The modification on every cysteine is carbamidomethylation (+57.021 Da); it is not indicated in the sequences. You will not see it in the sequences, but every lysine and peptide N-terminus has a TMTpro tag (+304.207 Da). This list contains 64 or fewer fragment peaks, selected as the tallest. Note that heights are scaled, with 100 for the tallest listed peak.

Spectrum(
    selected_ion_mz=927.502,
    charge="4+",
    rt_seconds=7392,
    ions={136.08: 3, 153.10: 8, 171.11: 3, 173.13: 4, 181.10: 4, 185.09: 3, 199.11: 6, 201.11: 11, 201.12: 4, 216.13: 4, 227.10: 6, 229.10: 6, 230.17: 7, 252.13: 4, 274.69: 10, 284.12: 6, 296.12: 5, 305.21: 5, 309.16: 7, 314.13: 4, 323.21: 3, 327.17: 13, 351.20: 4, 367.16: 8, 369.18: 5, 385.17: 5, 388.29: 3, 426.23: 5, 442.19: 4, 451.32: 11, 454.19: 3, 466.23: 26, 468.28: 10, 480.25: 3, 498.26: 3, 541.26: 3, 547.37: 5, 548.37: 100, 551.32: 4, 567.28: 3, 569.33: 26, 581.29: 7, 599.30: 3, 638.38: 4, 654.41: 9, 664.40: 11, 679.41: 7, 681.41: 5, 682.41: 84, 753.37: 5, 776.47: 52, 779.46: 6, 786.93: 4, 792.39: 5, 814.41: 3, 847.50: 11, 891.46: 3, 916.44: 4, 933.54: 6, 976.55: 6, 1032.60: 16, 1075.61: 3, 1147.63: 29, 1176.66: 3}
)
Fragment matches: 451.32 is y1, 548.37 is y2, 274.69 is y2++, 679.41 is y3, 776.47 is y4, 847.50 is y5, 976.55 is y6, 1075.61 is y7, 1176.66 is y8, 468.28 is b1, 569.33 is b2, 682.41 is b3, 779.46 is b4, 933.54 is b6, 1032.60 is b7, 1147.63 is b8, 551.32 is b2-H2O, 664.40 is b3-H2O, 654.41 is a3, 171.11 is internal PT-CO, 173.13 is internal SL-CO, 181.10 is internal PT-H2O, 185.09 is internal SP, 199.11 is internal PT, 201.11 is internal PM-CO, 201.12 is internal SL, 227.10 is internal PE, 229.10 is internal PM, 252.13 is internal PPG, 284.12 is internal PEG, 296.12 is internal DPT-H2O, 309.16 is internal PTQ-H2O, 314.13 is internal DPT, 327.17 is internal PTQ, 351.20 is internal PPGV, 369.18 is internal PGVD, 385.17 is internal PEGT, 426.23 is internal PTQV, 442.19 is internal DPTQ, 466.23 is internal PPGVD, 498.26 is internal PEGTL, 567.28 is internal PGVDPT, 599.30 is internal PEGTLT, 136.08 is imm Y, 305.21 is intact tag
Putative IDs: {"YTLPPGVDPTQVSSSLSPEGTLTVEAPMPK": "secure"}
Mods: only the fixed ones
Formula: C153[13C]14H270N34[15N]4O53S
Monoisotopic mass: 3705.9672 Da
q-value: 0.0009
Source protein: Heat shock protein beta-1 (HSPB1, P04792)
Position in protein: 142-171
Organism: Homo sapiens
Stretches of unproven order: P5-G6, P9-L22

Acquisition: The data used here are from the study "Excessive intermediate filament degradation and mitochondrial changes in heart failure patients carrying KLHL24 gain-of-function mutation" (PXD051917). Sample origin: Homo sapiens. Proteolysis was carried out with trypsin. The fragmentation method was HCD, and the measurements were made on Orbitrap Exploris 480.